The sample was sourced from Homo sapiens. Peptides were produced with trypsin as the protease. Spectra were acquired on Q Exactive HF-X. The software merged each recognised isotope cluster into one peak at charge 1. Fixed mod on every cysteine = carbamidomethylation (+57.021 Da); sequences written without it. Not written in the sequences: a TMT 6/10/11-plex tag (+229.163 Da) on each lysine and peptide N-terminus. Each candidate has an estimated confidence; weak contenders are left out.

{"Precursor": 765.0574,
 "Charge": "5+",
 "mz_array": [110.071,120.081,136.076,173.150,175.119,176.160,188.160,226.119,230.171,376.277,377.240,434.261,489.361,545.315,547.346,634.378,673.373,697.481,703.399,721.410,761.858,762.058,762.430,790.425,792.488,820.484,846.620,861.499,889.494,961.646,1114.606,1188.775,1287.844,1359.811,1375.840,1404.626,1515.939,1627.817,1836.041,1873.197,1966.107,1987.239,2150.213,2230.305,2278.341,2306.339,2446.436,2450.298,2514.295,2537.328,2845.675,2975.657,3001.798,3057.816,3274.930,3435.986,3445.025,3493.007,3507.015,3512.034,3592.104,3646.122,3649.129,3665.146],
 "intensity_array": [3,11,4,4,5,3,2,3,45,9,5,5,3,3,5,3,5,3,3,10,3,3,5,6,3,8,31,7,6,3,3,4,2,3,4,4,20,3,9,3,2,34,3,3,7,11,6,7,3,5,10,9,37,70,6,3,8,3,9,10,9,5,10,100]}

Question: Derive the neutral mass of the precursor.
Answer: Neutral mass = 5 × (m/z − 1.00728) = 3820.251 Da.

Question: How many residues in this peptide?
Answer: 25 residues.

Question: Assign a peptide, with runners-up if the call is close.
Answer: FGISSVPTKGLSSDNKPMVNLDKLK (prob. 99%)

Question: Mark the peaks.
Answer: 230.171: intact tag, 3001.798: y19, 1987.239: y11, 846.620: y3, 1515.939: y9, 120.081: Imm-F, 2306.339: b16, 721.410: b5, 376.277: y1, 2975.657: b22, 820.484: b6, 3445.025: y24, 2278.341: a16, 2446.436: y16, 3274.930: y22, 377.240: b1, 547.346: b3, 434.261: b2, 1188.775: y6, 1375.840: b9, 489.361: y2, 634.378: b4, 703.399: b5-H2O, 792.488: a6, 961.646: y4, 1873.197: y10, 1287.844: y7

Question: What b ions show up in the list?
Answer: b1, b2, b3, b4, b5, b6, b9, b16 and b22.

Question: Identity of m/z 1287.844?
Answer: m/z 1287.844 is identified as y7, representing the last 7 residues (VNLDKLK), charge 1+.

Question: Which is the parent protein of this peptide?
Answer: SAP domain-containing ribonucleoprotein (SARNP, P82979), residues 127 to 151.